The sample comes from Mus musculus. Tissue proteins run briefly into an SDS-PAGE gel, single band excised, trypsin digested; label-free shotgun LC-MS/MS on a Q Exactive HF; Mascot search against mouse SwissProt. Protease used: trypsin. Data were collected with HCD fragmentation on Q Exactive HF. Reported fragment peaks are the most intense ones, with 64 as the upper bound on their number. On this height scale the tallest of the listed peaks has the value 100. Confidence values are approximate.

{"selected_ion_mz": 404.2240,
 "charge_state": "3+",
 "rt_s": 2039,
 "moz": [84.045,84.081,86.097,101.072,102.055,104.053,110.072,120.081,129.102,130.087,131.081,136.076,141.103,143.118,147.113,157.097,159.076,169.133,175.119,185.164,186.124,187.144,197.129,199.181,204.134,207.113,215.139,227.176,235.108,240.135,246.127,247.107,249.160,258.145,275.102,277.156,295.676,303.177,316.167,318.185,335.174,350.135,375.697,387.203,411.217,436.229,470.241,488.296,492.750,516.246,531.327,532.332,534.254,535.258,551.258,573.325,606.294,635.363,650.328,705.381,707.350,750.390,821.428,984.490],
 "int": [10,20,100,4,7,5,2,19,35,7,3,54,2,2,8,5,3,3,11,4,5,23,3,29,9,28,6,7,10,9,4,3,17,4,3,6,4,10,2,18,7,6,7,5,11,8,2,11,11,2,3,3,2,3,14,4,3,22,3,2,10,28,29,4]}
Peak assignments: {"175.12": "y1", "303.18": "y2", "488.30": "y3", "635.36": "y4", "318.19": "y4^2+", "750.39": "y5", "375.70": "y5^2+", "821.43": "y6", "411.22": "y6^2+", "984.49": "y7", "492.75": "y7^2+", "227.18": "b2", "199.18": "a2", "207.11": "int YA-28", "235.11": "int YA", "249.16": "int LY-28", "277.16": "int LY", "350.14": "int YAD", "84.05": "immonium Q-17", "86.10": "immonium L/I", "101.07": "immonium Q", "120.08": "immonium F", "136.08": "immonium Y"}
Interpretation: ILYADFK[Carbamidomethyl]QR
Confidence: highly likely, 90%
Other contenders: none in contention
Molecular formula: C56H87N15O15
Theoretical neutral mass: 1209.6506 Da
Matched intensity: 64%
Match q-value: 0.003
Observed mass: 1209.650 Da
Stretches of unproven order: none